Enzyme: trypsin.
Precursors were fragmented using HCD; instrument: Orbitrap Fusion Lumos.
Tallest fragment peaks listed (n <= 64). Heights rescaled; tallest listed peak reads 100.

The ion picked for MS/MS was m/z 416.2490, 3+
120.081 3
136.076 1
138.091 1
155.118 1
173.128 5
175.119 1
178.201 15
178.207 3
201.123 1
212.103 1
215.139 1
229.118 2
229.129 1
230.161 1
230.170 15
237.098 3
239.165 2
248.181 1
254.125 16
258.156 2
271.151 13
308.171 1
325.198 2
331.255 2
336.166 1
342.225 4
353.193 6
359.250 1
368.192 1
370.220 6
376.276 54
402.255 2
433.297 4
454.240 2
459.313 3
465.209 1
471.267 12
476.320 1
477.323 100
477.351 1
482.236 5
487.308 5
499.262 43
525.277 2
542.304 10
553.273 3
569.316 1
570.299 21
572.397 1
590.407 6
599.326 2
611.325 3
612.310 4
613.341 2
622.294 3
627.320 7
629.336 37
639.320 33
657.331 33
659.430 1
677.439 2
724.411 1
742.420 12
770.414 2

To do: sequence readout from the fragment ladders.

A precursor at m/z 416.2490 with charge 3+ means a neutral mass of 1245.725 Da.

y fragments, read from the C-terminus, starting with one water and one proton (19.018):
y1 376.276: +357.258 = K(+229.16)
y2 477.323: +101.047 = T
y3 590.407: +113.084 = L/I
y4 677.439: +87.032 = S
From: last y ion; to: whole peptide (MH+); difference: 569.29 = an unassigned stretch

The b-ion series, read from the N-terminus, with a start of 1.007 (one proton):
b2 271.151: +270.144 = maybe N + R; order not shown
b3 370.220: +99.069 = V
b4 499.262: +129.042 = E
b5 570.299: +71.037 = A
b6 657.331: +87.032 = S
b7 770.414: +113.083 = L/I
Whole peptide (MH+, less water) minus the last b ion: 458.31 = maybe K(+229.16) + T; order not shown

Result: {270.144}VEASLTK(tmt), incomplete where a mass is shown. Leu and Ile weigh the same, so both are written L.

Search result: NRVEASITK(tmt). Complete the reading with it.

- NR: calculated 270.144, observed 270.144
The whole peptide comes to 1245.724 Da, against 1245.725 measured.

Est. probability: 99%
Interpreted peaks:
y2: 477.323
y1: 376.276
b4: 499.262
a6: 629.336
b6: 657.331
b6-H2O: 639.320
b5: 570.299
b2-NH3: 254.125
tag ion: 230.170
b2: 271.151
a4: 471.267
a7: 742.420
a5: 542.304
y3: 590.407
b3-NH3: 353.193
b3: 370.220
int. SI-CO: 173.128
b4-NH3: 482.236
a3: 342.225
b5-NH3: 553.273
y2-H2O: 459.313
int. VE: 229.118
b7: 770.414
y2(2+): 239.165
y4: 677.439
y1-NH3: 359.250
y3-H2O: 572.397
int. SI: 201.123
y2-H2O(2+): 230.161
y4-H2O: 659.430
int. IT: 215.139